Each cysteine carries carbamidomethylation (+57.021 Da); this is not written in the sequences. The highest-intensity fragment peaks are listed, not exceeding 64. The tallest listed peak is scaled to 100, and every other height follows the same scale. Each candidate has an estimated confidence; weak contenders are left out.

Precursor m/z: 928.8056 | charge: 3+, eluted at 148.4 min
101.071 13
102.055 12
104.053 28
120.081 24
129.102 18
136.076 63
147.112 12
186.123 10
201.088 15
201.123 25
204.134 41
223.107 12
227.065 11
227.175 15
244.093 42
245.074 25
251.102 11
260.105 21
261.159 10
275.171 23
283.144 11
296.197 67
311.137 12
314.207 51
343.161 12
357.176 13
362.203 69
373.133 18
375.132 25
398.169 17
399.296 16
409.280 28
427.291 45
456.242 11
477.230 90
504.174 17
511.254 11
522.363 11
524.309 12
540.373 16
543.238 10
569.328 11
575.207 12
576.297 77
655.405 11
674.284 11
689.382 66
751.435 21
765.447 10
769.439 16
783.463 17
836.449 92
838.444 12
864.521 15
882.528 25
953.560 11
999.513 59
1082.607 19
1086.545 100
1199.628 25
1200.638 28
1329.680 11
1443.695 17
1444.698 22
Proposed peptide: LSILLDQVAEMQDELSYFLVDSAGK
Est. probability: 0.99
Next best: none
Mods: none | Mass error: +0.4 ppm | Matched intensity: 93% | Cleavages seen: 21 of 24 | Protein's organism: Mus musculus | Observed mass: 2783.395 Da | Residues the ladder does not order: L1-S2, M11-Q12, D13-E14
Fragment matches:
y1	147.11
y2	204.13
y3	275.17
y4	362.20
y5	477.23
y6	576.30
y7	689.38
y8	836.45
y9	999.51
y10	1086.55
y11	1199.63
y13	1443.70
b2	201.12
b3	314.21
b4	427.29
b5	540.37
b6	655.41
b7	783.46
b8	882.53
b9	953.56
b10	1082.61
y1-H2O	129.10
y2-H2O	186.12
b3-H2O	296.20
b4-H2O	409.28
b5-H2O	522.36
b7-H2O	765.45
b8-H2O	864.52
a4	399.30
internal-AE	201.09
internal-SY-CO	223.11
internal-DE-H2O	227.07
internal-IL	227.18
internal-DQ	244.09
internal-DE	245.07
internal-SY	251.10
internal-MQ	260.11
internal-FL	261.16
internal-YF-CO	283.14
internal-YF	311.14
internal-DQV	343.16
internal-LDQ	357.18
internal-QDE	373.13
internal-MQD	375.13
internal-SYF	398.17
internal-LDQV	456.24
internal-EMQD	504.17
internal-LSYF	511.25
imm(Q)	101.07
imm(E)	102.06
imm(M)	104.05
imm(F)	120.08
imm(Y)	136.08
y11 iso1	1200.64
y13 iso1	1444.70

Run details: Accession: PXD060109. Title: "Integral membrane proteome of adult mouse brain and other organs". The sample is from Mus musculus. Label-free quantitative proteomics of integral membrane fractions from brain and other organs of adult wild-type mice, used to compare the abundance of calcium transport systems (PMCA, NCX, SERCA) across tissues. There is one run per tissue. Conditions of this sample: genotype: wild type; material: intestine; extract: integral membrane fraction (carbonate-extracted); time: adult. Peptides were generated by digestion with trypsin.